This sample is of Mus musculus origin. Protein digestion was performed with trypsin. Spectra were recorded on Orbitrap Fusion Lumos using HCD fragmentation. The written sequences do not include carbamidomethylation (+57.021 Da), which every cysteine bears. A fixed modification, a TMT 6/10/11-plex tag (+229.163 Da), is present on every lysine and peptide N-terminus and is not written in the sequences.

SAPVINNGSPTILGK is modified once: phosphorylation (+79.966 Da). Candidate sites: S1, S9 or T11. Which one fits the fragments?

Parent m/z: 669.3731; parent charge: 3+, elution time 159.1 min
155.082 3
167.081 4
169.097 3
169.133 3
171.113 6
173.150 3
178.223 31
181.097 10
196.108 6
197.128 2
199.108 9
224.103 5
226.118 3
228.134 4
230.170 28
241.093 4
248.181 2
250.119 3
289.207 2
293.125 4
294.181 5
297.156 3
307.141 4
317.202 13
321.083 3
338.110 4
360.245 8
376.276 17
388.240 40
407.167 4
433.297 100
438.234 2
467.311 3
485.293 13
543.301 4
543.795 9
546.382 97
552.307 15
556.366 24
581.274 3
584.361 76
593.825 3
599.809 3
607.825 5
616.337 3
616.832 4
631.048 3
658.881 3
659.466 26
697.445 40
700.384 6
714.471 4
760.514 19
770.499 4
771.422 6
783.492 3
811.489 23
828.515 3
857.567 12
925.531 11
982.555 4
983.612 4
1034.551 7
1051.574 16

The site is S9: SAPVINNGS(+79.97)PTILGK. There is a fit between y5+ at 760.514 and y6+ at 857.567 and S9, and none between y5+ at 760.514 and y6+ at 857.567 and T11. Looking at b2+ at 388.240, b4+ at 584.361 and b5+ at 697.445, the match is with S9, not with S1.

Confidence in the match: almost certain
Peaks accounted for: 376.276 = y1+; 433.297 = y2+; 546.382 = y3+; 659.466 = y4+; 760.514 = y5+; 857.567 = y6+; 317.202 = b1+; 388.240 = b2+; 485.293 = b3+; 584.361 = b4+; 697.445 = b5+; 811.489 = b6+; 925.531 = b7+; 982.555 = b8+; 983.612 = y8-H3PO4+; 1051.574 = b9-H3PO4+; 289.207 = a1+; 360.245 = a2+; 556.366 = a4+; 783.492 = a6+; 169.097 = int. AP; 169.133 = int. PV-CO; 171.113 = int. LG; 181.097 = int. PT-H2O; 197.128 = int. PV; 199.108 = int. PT; 228.134 = int. IN; 230.170 = whole tag